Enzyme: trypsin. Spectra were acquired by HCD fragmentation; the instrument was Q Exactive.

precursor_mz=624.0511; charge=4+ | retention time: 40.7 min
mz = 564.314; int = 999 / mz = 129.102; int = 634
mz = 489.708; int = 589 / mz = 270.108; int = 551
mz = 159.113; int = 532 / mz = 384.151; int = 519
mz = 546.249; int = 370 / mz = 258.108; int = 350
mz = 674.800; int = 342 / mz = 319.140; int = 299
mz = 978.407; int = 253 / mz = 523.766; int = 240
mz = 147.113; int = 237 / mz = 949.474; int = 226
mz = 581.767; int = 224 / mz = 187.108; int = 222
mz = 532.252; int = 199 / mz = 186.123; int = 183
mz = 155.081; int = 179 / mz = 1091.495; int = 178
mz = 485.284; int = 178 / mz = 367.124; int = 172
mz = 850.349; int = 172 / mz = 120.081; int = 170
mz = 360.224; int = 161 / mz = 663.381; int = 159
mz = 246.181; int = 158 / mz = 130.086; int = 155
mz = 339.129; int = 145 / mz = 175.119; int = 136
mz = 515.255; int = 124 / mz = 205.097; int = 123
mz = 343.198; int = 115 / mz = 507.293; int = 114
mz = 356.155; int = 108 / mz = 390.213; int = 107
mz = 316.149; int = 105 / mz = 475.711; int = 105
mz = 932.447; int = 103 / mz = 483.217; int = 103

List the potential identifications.
SVEMHHEQLAEGVPGDNVGFNVK 0.99

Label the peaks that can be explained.
147.113: y1 | 246.181: y2 | 360.224: y3 | 507.293: y4 | 564.314: y5 | 663.381: y6 | 949.474: y9 | 523.766: y10++ | 187.108: b2 | 316.149: b3 | 850.349: b7 | 978.407: b8 | 489.708: b8++ | 1091.495: b9 | 546.249: b9++ | 581.767: b10++ | 674.800: b12++ | 129.102: y1-H2O | 130.086: y1-NH3 | 343.198: y3-NH3 | 932.447: y9-NH3 | 515.255: y10-NH3++ | 159.113: a2 | 155.081: internal PG | 205.097: internal GF | 258.108: internal EQ | 270.108: internal PGD | 319.140: internal GFN | 384.151: internal PGDN | 483.217: internal PGDNV | 120.081: imm F

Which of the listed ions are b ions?
b2, b3, b7, b8, b9, b10 and b12.

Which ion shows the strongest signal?
For m/z 564.314, the assignment is y5: the last 5 residues (GFNVK), charge 1+.